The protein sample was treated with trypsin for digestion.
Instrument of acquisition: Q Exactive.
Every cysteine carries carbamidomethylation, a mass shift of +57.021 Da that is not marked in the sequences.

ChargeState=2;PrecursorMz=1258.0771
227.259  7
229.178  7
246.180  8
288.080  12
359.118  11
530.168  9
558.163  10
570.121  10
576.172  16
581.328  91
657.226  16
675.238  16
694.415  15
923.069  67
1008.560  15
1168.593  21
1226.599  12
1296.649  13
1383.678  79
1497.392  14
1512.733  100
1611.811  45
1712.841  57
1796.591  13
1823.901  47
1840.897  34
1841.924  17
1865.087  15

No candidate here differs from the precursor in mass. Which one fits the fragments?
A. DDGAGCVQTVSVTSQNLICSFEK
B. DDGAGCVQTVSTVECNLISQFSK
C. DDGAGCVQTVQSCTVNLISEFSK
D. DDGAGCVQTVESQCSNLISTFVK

Final answer: D, DDGAGCVQTVESQCSNLISTFVK.

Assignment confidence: confident
Labelled peaks: y2 246.180; b3 288.080; b4 359.118; b6-18 558.163; b6 576.172; y5 581.328; b7-18 657.226; b7 675.238; y6 694.415; y9 1008.560; y10 1168.593; y11 1296.649; y12 1383.678; y13 1512.733; y14 1611.811; y15 1712.841; y16-17 1823.901; y16 1840.897